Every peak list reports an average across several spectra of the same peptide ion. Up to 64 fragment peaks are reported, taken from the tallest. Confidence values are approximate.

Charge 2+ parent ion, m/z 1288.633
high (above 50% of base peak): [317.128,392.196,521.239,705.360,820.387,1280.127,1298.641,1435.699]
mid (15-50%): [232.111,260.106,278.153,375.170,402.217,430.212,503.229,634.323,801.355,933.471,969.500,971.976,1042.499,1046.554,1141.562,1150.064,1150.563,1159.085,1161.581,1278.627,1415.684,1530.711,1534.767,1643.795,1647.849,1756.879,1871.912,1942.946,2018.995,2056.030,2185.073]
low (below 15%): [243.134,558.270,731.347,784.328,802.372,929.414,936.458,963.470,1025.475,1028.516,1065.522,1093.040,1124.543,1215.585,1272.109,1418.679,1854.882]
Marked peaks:
- y2, 278.153
- y3, 392.196
- y4, 521.239
- y5, 634.323
- y6, 705.360
- y7, 820.387
- y8, 933.471
- y9, 1046.554
- y10, 1161.581
- y11, 1298.641
- y12, 1435.699
- y13, 1534.767
- y14, 1647.849
- y17, 2018.995
- y20++, 1159.085
- b2, 260.106
- b3, 317.128
- b4, 430.212
- b5, 558.270
- b7, 801.355
- b8, 929.414
- b9, 1042.499
- b10, 1141.562
- b11, 1278.627
- b12, 1415.684
- b13, 1530.711
- b14, 1643.795
- b15, 1756.879
- b16, 1871.912
- b16++, 936.458
- b17, 1942.946
- b17++, 971.976
- b18, 2056.030
- b18++, 1028.516
- b19, 2185.073
- b19++, 1093.040
- b20++, 1150.064
- b21++, 1215.585
- y3-NH3, 375.170
- y4-H2O, 503.229
- y7-H2O, 802.372
- y12-NH3, 1418.679
- y18-NH3++, 1065.522
- y20-NH3++, 1150.563
- b7-NH3, 784.328
- b9-NH3, 1025.475
- b10-NH3, 1124.543
- b16-NH3, 1854.882
- b17-NH3++, 963.470
- a2, 232.111
- a4, 402.217
- precursor-NH3++, 1280.127
- IE internal, 243.134
Plausible peptides: {"C[+57.0215]VGIQNEQLVHHDIIDAIENMK": 0.99}
Modifications: carbamidomethylation on C1; Monoisotopic mass: 2575.2523 Da; Cleavages seen: 19 of 21; Protein: ATP-dependent 6-phosphofructokinase isozyme 1 (pfkA, P0A796); Species: Escherichia coli

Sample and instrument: The sample was sourced from Escherichia coli. Fragmentation = HCD.